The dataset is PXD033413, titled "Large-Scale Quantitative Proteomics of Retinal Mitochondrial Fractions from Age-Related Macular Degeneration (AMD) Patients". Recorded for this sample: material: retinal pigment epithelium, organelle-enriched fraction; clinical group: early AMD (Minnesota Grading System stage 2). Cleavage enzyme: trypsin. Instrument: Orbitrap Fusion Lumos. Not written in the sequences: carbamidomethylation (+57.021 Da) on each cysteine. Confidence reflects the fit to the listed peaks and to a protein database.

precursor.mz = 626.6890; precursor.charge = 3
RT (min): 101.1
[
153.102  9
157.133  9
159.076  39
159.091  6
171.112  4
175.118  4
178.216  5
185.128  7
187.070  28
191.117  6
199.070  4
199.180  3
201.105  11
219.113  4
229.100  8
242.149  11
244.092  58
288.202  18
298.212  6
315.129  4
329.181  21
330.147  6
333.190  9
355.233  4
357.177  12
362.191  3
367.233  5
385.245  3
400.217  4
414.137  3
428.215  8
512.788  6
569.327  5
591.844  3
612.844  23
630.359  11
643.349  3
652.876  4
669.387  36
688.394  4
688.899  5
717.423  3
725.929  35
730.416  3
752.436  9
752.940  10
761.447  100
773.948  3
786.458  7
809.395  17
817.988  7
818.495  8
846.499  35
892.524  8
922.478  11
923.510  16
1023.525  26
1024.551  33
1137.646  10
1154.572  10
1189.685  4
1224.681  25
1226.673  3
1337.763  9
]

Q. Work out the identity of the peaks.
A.
m/z 333.190: y2 +WK
m/z 630.359: y5 +PSL
m/z 786.458: y6 +R
m/z 923.510: y7 +H
m/z 512.788: y8²⁺ +T
m/z 1137.646: y9 +I
m/z 569.327: y9²⁺
m/z 1224.681: y10 +S
m/z 612.844: y10²⁺
m/z 1337.763: y11 +L
m/z 669.387: y11²⁺
m/z 725.929: y12²⁺ +L
m/z 761.447: y13²⁺ +A
m/z 817.988: y14²⁺ +I
m/z 846.499: y15²⁺ +G
m/z 187.070: b2 +DA
m/z 244.092: b3 +G
m/z 357.177: b4 +I
m/z 428.215: b5 +A
m/z 752.436: y13-H2O²⁺
m/z 752.940: y13-NH3²⁺
m/z 159.076: a2
m/z 329.181: a4
m/z 400.217: a5
m/z 157.133: internal-IA-CO
m/z 171.112: internal-GI
m/z 185.128: internal-IA
m/z 242.149: internal-AGI
m/z 298.212: internal-IAL
m/z 355.233: internal-GIAL
m/z 385.245: internal-ALLS
m/z 159.091: immonium W
m/z 818.495: y14²⁺+i

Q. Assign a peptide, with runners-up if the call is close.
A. DAGIALLSITHRPSLWK
Reliability: 0.99
Other candidates: -
Apparently also in the isolation window: PMTLGYWDIR [z=2] - y1 175.118, b2 229.100, y2 288.202, b3 330.147, y6 809.395, y7 922.478, y8 1023.525